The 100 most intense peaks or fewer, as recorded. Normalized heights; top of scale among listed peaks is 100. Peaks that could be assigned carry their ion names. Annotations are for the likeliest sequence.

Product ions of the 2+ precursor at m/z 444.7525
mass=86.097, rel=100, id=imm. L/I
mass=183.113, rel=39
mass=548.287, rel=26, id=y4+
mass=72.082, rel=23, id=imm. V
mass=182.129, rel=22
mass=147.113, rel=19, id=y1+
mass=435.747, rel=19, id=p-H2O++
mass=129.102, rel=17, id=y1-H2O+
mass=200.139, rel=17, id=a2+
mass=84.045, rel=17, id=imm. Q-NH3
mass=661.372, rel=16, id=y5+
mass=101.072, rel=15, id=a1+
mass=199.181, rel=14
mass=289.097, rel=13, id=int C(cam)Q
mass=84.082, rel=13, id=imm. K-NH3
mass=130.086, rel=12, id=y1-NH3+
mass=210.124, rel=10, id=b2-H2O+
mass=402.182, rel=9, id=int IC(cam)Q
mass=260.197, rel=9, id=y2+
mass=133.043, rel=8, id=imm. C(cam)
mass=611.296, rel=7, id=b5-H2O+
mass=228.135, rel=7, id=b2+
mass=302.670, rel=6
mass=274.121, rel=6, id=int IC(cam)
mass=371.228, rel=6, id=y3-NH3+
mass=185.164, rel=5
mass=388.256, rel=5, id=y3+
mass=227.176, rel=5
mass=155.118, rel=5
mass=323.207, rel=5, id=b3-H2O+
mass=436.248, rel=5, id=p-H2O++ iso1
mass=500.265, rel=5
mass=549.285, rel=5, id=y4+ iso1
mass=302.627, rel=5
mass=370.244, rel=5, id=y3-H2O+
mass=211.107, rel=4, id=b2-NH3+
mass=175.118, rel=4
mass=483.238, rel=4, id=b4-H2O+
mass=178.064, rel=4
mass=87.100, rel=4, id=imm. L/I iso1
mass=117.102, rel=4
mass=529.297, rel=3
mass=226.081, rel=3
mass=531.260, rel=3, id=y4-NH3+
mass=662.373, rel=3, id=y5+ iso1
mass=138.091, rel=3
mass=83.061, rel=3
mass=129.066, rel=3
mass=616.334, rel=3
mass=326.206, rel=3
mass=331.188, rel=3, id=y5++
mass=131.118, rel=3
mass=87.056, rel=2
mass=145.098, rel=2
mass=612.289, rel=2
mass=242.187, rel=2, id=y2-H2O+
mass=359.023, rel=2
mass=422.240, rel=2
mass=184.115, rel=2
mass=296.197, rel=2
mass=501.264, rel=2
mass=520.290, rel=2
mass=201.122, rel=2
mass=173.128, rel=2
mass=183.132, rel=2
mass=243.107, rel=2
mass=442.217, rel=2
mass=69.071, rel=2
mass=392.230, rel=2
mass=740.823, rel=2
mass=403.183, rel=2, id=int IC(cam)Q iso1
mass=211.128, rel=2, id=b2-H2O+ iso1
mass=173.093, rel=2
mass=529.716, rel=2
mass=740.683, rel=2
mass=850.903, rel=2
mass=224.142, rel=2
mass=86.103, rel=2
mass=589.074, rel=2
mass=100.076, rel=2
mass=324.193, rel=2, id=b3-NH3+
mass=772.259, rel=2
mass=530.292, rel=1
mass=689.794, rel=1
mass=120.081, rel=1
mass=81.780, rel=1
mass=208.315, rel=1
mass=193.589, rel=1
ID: QVIC(cam)QLK (0.99)
Modifications: carbamidomethylation on C4
Chemical formula: C38H69N11O11S
Calculated monoisotopic mass: 887.4899 Da
Share of listed intensity explained: 68%
Bond coverage: 5 of 6
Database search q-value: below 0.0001
Neutral mass: 887.490 Da
Order taken from the database: Q1-V2

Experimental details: The analysed material came from Echinococcus multilocularis. Conditions of this sample: material: metacestode vesicle tissue; method: nanoLC C18, Q Exactive, data-dependent label-free. Proteolytic enzyme: trypsin. The peptide ions were fragmented by HCD.